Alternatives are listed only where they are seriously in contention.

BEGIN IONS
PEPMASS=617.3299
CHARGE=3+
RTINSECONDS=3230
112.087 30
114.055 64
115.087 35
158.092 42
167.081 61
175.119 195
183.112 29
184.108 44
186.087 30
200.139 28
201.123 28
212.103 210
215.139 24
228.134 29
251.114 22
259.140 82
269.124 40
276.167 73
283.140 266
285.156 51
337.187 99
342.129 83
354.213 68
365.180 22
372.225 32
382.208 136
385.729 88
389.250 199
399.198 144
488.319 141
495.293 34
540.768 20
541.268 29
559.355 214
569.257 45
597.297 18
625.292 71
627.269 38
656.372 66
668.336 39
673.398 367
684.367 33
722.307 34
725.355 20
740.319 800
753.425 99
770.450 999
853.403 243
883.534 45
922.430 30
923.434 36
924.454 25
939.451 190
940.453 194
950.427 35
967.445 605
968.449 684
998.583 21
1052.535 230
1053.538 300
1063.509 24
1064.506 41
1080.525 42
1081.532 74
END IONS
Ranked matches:
* [+42.0106]-AERPEDLNLPNAVITR | confident, 99%
PTMs: acetylation on the N-terminus | Precursor error: -0.8 ppm | Bonds covered: 13 of 15 | Organism: Homo sapiens | Residues the ladder does not order: E2-R3, P4-E5
Explained peaks: 112.087 is immonium R-NH3, 114.055 is b1, 158.092 is y1-NH3, 175.119 is y1, 184.108 is internal-PN-CO, 186.087 is internal-NA, 200.139 is internal-LN-CO, 212.103 is internal-PN, 215.139 is internal-IT, 228.134 is internal-LN, 259.140 is y2-NH3, 276.167 is y2, 283.140 is internal-PNA, 285.156 is internal-NAV, 342.129 is internal-PED, 372.225 is y3-NH3, 382.208 is internal-PNAV, 385.729 is y7 2+, 389.250 is y3, 399.198 is b3, 488.319 is y4, 495.293 is internal-PNAVI, 540.768 is b9 2+, 559.355 is y5, 569.257 is internal-PEDLN, 597.297 is a5, 625.292 is b5, 656.372 is y6-NH3, 673.398 is y6, 722.307 is b6-H2O, 740.319 is b6, 753.425 is y7-NH3, 770.450 is y7, 853.403 is b7, 883.534 is y8, 939.451 is a8, 940.453 is a8 M+1, 950.427 is b8-NH3, 967.445 is b8, 968.449 is b8 M+1, 1052.535 is a9, 1053.538 is a9 M+1, 1063.509 is b9-NH3, 1080.525 is b9

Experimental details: The sample under study is from Homo sapiens. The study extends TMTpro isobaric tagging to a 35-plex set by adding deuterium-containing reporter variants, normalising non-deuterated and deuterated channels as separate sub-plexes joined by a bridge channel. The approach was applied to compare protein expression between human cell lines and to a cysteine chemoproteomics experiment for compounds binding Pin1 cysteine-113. The sample: material: cells. The proteins were cleaved with trypsin. Fragmentation mode: HCD.